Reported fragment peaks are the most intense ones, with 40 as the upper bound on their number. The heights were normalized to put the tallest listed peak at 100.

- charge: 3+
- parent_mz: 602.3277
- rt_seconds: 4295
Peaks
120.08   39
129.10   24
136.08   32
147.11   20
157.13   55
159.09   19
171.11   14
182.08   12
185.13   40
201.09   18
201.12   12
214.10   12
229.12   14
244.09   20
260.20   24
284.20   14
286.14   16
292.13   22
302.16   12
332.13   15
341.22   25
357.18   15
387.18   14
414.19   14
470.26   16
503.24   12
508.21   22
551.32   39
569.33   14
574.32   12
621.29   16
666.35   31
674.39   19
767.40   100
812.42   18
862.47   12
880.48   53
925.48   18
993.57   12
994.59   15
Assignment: ALVEGVDQLLTDYQIK
Confidence: 0.99
Chemical formula: C81H133N19O27
Monoisotopic mass: 1803.9618 Da
Backbone bonds with an ion: 11 of 15
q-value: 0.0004
Precursor neutral mass: 1803.961 Da
Residues whose order the peaks leave open: A1-L2, E4-G5, D7-Q8, Y13-Q14
Ion assignments:
147.11 → y1
260.20 → y2
551.32 → y4
666.35 → y5
767.40 → y6
880.48 → y7
993.57 → y8
185.13 → b2
284.20 → b3
470.26 → b5
569.33 → b6
812.42 → b8
129.10 → y1-H2O
862.47 → y7-H2O
157.13 → a2
201.12 → int. VE-CO
229.12 → int. VE
244.09 → int. DQ
286.14 → int. VEG
292.13 → int. YQ
357.18 → int. DQL
508.21 → int. TDYQ
136.08 → imm(Y)

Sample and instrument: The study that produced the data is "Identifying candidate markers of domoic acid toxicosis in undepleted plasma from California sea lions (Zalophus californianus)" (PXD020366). The sample comes from Zalophus californianus. Conditions of this sample: material: plasma, undepleted. The peptides come from proteins digested with trypsin. Acquired on Orbitrap Fusion Lumos.